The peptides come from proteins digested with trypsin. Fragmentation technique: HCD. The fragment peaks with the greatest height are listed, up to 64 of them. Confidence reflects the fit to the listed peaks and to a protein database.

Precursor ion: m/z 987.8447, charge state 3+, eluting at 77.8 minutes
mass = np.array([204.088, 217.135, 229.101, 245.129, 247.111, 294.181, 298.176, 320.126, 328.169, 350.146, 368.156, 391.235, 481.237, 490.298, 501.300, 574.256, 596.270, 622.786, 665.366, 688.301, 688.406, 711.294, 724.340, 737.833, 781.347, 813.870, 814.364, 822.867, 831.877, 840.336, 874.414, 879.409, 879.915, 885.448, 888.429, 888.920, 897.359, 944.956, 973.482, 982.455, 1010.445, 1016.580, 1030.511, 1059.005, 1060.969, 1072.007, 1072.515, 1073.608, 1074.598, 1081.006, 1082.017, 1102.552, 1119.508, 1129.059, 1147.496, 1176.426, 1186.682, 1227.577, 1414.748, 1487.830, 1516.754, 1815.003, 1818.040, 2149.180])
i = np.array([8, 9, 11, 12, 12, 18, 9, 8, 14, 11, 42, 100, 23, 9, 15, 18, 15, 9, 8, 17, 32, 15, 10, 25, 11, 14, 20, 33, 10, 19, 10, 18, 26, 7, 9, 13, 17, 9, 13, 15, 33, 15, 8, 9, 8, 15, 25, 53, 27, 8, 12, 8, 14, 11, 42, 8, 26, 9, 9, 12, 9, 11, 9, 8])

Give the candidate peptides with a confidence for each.
(ac)-TSHLDDEGLHPMVSTLLGGGTLPTVPFK - 0.99

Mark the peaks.
| m/z | ion |
|---|---|
| 217.135 | PF-28 internal |
| 229.101 | PM internal |
| 245.129 | PF internal |
| 294.181 | y2 |
| 298.176 | PTV internal |
| 328.169 | PMV internal |
| 350.146 | b3-18 |
| 368.156 | b3 |
| 391.235 | y3 |
| 481.237 | b4 |
| 490.298 | y4 |
| 574.256 | b10^2+ |
| 596.270 | b5 |
| 622.786 | b11^2+ |
| 688.301 | b12^2+ |
| 688.406 | y6 |
| 711.294 | b6 |
| 737.833 | b13^2+ |
| 781.347 | b14^2+ |
| 822.867 | b15-18^2+ |
| 831.877 | b15^2+ |
| 840.336 | b7 |
| 879.409 | b16-18^2+ |
| 879.915 | b16-18^2+ iso1 |
| 888.429 | b16^2+ |
| 897.359 | b8 |
| 944.956 | b17^2+ |
| 973.482 | b18^2+ |
| 1010.445 | b9 |
| 1016.580 | y10 |
| 1030.511 | b20^2+ |
| 1072.007 | b21-18^2+ |
| 1072.515 | b21-18^2+ iso1 |
| 1073.608 | y11 |
| 1081.006 | b21^2+ |
| 1119.508 | a10 |
| 1147.496 | b10 |
| 1186.682 | y12 |
| 1487.830 | y15 |
| 1815.003 | y18 |